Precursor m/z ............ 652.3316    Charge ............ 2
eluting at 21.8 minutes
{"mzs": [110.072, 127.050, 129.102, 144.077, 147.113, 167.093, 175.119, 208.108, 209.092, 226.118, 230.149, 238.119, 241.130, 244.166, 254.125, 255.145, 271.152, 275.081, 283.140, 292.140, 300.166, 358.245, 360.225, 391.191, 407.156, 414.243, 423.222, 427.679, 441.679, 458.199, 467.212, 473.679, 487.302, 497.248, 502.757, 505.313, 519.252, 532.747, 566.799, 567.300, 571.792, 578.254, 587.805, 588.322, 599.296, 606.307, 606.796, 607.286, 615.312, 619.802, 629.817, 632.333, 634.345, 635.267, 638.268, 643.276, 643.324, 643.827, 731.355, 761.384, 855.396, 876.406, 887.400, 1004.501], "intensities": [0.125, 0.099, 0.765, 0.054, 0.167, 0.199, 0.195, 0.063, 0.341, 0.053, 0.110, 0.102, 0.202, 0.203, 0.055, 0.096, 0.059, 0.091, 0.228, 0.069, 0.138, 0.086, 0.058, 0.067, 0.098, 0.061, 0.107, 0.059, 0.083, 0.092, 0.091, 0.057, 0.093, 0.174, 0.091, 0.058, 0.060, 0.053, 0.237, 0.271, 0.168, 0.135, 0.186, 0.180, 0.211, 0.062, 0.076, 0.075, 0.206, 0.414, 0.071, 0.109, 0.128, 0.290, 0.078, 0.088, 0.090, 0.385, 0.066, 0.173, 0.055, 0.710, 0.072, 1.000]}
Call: [+57.0215]-NKKDELQSER
Reliability: 75%
Other possibilities: NK[+57.0215]KDELQSER (prob. 5%)
From protein: Structural maintenance of chromosomes protein 3 (SMC3, Q9UQE7)
Residues: 460-469
Marked peaks (first sequence):
m/z 144.077: a_1
m/z 175.119: y_1
m/z 283.140: b_2-17
m/z 300.166: b_2
m/z 391.191: y_3
m/z 502.757: y_8^2
m/z 519.252: y_4
m/z 566.799: y_9^2
m/z 567.300: y_9^2+i
m/z 615.312: y_5-17
m/z 632.333: y_5
m/z 643.324: precursor-18^2
m/z 643.827: precursor-17^2
m/z 761.384: y_6
m/z 876.406: y_7
m/z 1004.501: y_8

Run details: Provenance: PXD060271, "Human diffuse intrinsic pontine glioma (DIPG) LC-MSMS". Organism of origin: Homo sapiens. Experimental condition: material: cells; extract: anti-Flag immunoprecipitation. Digested with trypsin. The instrument was Q Exactive HF, and the fragmentation method was HCD.